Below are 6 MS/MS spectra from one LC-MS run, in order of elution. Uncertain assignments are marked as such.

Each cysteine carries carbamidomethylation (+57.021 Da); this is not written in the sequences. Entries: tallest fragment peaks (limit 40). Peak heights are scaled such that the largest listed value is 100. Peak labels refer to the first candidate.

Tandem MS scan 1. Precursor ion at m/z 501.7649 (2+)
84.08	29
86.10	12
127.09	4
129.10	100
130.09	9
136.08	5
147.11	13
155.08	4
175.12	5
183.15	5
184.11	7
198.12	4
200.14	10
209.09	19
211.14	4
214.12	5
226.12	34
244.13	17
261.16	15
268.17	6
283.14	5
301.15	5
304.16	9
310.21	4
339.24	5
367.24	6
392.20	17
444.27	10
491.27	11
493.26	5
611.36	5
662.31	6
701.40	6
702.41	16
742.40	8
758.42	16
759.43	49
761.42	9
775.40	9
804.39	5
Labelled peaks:
  175.12 y1 +R
  304.16 y2 +E
  662.31 y5 +DKD
  775.40 y6 +L
  200.14 a2
  84.08 immonium K-NH3
  86.10 immonium L/I
Top candidate: NLLDKDER (high)
Monoisotopic mass: 1001.5142 Da
Explained intensity: 16%
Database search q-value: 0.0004
Protein: 30S ribosomal protein S6 (KIW84_014456, A0A9D5BN81)
Location: 205-212
Apparently also in the isolation window: DKGPIVMNK [z=2] - y1 147.11, b2 244.13, y2 261.16, b3 301.15, y3 392.20, y4 491.27, y6 701.40, y7 758.42

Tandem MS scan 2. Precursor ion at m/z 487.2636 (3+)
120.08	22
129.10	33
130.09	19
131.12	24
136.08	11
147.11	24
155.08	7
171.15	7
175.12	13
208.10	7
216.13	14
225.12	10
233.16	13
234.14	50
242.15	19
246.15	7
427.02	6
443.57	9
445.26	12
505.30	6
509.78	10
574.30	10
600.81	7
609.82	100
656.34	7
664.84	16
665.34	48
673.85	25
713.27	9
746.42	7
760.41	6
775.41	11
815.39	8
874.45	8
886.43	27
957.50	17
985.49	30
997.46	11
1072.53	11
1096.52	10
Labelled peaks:
  147.11 y1 +K
  234.14 y2 +S
  505.30 y5 +TAV
  445.26 y8++ +LRD
  509.78 y9++ +E
  574.30 y10++ +E
  609.82 y11++ +A
  673.85 y12++ +Q
  242.15 b2 +LQ
  129.10 y1-H2O
  130.09 y1-NH3
  216.13 y2-H2O
  600.81 y11-H2O++
  664.84 y12-H2O++
  665.34 y12-NH3++
  225.12 b2-NH3
Top candidate: LQAEELRDTAVSK (very high)
Monoisotopic mass: 1458.7678 Da
Explained intensity: 58%
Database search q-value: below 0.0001
Protein: SLH domain-containing protein (KIW84_012805, A0A9D5BIE7)
Location: 924-936

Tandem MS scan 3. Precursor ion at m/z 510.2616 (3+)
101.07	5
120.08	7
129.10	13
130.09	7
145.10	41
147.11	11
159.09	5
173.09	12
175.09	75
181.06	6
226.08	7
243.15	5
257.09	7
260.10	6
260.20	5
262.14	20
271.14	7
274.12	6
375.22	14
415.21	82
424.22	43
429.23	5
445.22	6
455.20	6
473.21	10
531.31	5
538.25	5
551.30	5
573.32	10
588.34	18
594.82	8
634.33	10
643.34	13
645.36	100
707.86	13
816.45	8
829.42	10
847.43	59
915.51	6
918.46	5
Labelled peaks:
  147.11 y1 +K
  260.20 y2 +I
  573.32 y5 +PSE
  816.45 y7 +DK
  915.51 y8 +V
  551.30 y9++ +W
  594.82 y10++ +S
  643.34 y11++ +P
  429.23 y11+++
  129.10 y1-H2O
  130.09 y1-NH3
  226.08 b2-H2O
  159.09 immonium W
Top candidate: ENPSWVDKPSEIK (high)
Monoisotopic mass: 1527.7569 Da
Explained intensity: 15%
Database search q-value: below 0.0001
Protein: DUF220 domain-containing protein (KIW84_043673, A0A9D4XIY8)
Location: 88-100

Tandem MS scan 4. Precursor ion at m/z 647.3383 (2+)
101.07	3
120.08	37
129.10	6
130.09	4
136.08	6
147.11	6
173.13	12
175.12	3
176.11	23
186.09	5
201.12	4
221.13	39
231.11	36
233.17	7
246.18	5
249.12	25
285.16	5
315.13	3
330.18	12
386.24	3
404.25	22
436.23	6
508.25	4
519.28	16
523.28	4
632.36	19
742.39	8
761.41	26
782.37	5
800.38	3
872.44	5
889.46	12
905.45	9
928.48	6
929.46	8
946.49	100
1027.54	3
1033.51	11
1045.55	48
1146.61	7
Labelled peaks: no assignments
Top candidate: not identified

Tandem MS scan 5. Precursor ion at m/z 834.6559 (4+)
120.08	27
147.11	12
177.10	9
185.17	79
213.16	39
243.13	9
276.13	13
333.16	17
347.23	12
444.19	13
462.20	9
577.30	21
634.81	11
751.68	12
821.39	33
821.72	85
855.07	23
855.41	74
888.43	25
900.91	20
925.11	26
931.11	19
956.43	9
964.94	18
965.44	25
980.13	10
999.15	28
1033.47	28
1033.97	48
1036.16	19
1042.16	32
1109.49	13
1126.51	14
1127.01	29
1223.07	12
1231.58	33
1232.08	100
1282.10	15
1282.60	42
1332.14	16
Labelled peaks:
  147.11 y1 +K
  347.23 y3 +TV
  577.30 y10++
  634.81 y11++ +D
  900.91 y16++
  964.94 y17++ +Q
  1033.47 y18++ +H
  1126.51 y19++ +W
  1231.58 y21++ +PL
  821.39 y21+++
  1282.10 y22++ +T
  855.07 y22+++
  213.16 b2 +VL
  956.43 y17-NH3++
  1223.07 y21-NH3++
  185.17 a2
  333.16 int GFQ
  462.20 int EGFQ
  120.08 immonium F
  821.72 y21+++ isotope
  965.44 y17++ isotope
  1033.97 y18++ isotope
  1127.01 y19++ isotope
  1282.60 y22++ isotope
Top candidate: VLEGFQVTPLWHQGSICDDGRSDYVETVK (high)
Monoisotopic mass: 3334.5928 Da
Explained intensity: 61%
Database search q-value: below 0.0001
Protein: Tocopherol cyclase (KIW84_050747, A0A9D5ACW0)
Location: 199-227

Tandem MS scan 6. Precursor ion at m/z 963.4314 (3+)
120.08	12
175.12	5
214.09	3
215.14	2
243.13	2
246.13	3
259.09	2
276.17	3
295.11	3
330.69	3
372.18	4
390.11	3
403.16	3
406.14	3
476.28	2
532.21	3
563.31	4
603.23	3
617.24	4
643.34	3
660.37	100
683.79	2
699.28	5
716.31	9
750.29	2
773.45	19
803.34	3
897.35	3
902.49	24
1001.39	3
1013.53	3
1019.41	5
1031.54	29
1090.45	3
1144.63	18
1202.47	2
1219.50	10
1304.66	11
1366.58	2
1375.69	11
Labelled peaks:
  175.12 y1 +R
  276.17 y2 +T
  476.28 y4 +SL
  563.31 y5 +S
  660.37 y6 +P
  330.69 y6++
  773.45 y7 +I
  902.49 y8 +E
  1031.54 y9 +E
  1144.63 y10 +L
  1304.66 y11 +C
  1375.69 y12 +A
  617.24 b5
  716.31 b6 +V
  803.34 b7 +S
  1019.41 b9 +SE
  1090.45 b10 +A
  1219.50 b11 +E
  1366.58 b12 +F
  643.34 y6-NH3
  1013.53 y9-H2O
  699.28 b6-NH3
  1001.39 b9-H2O
  1202.47 b11-NH3
  215.14 int LT
  243.13 int LE
  259.09 int EE
  295.11 int FM[+15.9949]
  372.18 int LEE
  390.11 int NCD
  403.16 int CLE
  532.21 int CLEE
  120.08 immonium F
Top candidate: LNNCDVSSEAEFM[+15.9949]ACLEEIPSSLTR (very high)
Monoisotopic mass: 2887.2674 Da
Explained intensity: 94%
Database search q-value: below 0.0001

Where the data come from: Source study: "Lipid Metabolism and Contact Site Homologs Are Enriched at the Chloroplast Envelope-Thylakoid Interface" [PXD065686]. Source organism: Lathyrus oleraceus. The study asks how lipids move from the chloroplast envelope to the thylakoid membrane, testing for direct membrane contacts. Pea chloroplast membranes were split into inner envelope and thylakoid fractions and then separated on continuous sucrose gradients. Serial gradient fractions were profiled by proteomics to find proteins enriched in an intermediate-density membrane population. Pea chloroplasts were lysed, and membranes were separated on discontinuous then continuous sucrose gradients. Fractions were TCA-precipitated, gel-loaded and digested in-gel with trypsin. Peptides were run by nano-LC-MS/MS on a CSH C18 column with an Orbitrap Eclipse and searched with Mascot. Sample details: material: chloroplast membrane fraction; extract: sucrose gradient membrane fraction, in-gel tryptic digest. Enzymatic digestion was performed using trypsin. The instrument used was Orbitrap Eclipse.